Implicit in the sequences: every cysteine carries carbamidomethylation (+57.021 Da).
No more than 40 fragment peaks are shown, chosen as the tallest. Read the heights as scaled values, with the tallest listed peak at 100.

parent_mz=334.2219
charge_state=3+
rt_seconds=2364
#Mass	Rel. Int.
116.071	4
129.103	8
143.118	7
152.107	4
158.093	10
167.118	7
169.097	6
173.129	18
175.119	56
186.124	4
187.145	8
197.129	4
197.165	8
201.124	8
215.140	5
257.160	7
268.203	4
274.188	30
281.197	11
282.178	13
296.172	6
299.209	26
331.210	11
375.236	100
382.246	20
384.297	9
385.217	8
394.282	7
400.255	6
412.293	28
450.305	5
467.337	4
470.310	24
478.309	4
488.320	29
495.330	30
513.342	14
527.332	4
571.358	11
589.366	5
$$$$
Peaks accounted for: 175.119: y1, 274.188: y2, 375.236: y3, 488.320: y4, 589.366: y5, 186.124: b2, 299.209: b3, 412.293: b4, 513.342: b5, 158.093: y1-NH3, 257.160: y2-NH3, 470.310: y4-H2O, 571.358: y5-H2O, 169.097: b2-NH3, 281.197: b3-H2O, 282.178: b3-NH3, 394.282: b4-H2O, 495.330: b5-H2O, 384.297: a4, 173.129: int(TV-CO), 187.145: int(LT-CO), 197.129: int(LT-H2O), 201.124: int(TV), 215.140: int(LT)
Peptide matches: {"KGLLTLTVR": "almost certain, 99%"}
Mods: none
Calculated mass: 999.6441 Da
Mass error: -0.2 ppm
Matched intensity: 81%
Source protein: Pro-interleukin-16 (IL16, Q14005)
Position in protein: 292-300
Neutral mass: 999.644 Da
Residues the ladder does not order: K1-G2

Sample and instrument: This sample is of Homo sapiens origin. The digesting enzyme was trypsin. The data were collected using HCD fragmentation.